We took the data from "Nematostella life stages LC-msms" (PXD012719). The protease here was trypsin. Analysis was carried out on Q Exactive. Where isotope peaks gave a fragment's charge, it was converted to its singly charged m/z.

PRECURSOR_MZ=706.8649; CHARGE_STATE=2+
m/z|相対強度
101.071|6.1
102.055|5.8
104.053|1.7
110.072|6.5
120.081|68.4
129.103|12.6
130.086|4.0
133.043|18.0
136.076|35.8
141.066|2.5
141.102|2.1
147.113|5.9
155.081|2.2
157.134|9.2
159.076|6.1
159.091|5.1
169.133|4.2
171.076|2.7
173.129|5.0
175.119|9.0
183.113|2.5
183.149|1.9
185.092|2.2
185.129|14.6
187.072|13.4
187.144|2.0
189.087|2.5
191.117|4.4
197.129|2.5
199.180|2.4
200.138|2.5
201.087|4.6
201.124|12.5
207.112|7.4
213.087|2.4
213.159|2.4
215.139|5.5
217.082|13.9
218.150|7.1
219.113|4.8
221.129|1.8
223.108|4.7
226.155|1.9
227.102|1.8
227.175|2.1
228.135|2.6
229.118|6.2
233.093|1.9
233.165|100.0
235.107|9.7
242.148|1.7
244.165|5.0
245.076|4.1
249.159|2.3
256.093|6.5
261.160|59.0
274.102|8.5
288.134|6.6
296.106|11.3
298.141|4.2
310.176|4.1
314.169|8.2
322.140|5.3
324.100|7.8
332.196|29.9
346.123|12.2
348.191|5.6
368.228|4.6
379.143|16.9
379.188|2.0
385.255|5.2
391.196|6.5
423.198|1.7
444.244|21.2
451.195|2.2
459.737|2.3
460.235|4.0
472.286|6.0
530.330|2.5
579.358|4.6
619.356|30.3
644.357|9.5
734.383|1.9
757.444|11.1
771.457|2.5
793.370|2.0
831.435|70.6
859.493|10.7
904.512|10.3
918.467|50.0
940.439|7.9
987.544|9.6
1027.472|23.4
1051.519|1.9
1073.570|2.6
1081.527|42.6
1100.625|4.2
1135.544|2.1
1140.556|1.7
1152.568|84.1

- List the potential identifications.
  FIAYSPDFSPIR [secure]

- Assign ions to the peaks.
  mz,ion
175.119,y(1) +R
385.255,y(3) +PI
472.286,y(4) +S
619.356,y(5) +F
734.383,y(6) +D
831.435,y(7) +P
918.467,y(8) +S
459.737,y(8)²⁺
1081.527,y(9) +Y
1152.568,y(10) +A
261.160,b(2) +FI
332.196,b(3) +A
368.228,y(3)-NH3
1135.544,y(10)-NH3
233.165,a(2)
157.134,IA-CO internal
185.092,SP internal
185.129,IA internal
207.112,AY-CO internal
213.087,PD internal
235.107,AY internal
322.140,AYS internal
348.191,IAY internal
120.081,Imm-F
136.076,Imm-Y